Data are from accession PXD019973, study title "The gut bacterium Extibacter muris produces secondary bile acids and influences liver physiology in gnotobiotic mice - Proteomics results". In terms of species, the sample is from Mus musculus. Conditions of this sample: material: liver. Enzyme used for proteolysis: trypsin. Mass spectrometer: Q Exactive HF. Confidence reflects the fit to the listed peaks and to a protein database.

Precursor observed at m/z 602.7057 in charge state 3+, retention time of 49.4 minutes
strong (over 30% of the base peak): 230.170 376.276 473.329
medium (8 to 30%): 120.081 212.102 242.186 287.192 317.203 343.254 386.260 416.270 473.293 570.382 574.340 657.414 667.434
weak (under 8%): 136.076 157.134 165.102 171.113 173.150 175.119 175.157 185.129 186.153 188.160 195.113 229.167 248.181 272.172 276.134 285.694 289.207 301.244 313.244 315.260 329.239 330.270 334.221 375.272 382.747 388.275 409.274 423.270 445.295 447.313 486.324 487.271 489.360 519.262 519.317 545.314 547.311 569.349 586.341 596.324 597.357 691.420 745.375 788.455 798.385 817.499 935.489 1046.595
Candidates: {"LAFQQK(+229.16)PPPPPK(+229.16)": "almost certain"}
Precursor mass error: -0.9 ppm; Bond coverage: 7 of 11; Source protein: ATP-dependent clpX-like chaperone, mitochondrial (Clpx, Q9JHS4); Residues: 160-171; Observed mass: 1805.095 Da
Peaks accounted for:
  120.081 immonium F
  157.134 a2
  185.129 b2
  230.170 intact tag
  285.694 y3++
  334.221 y4++
  376.276 y1
  382.747 y5++
  473.293 b6++
  473.329 y2
  570.382 y3
  667.434 y4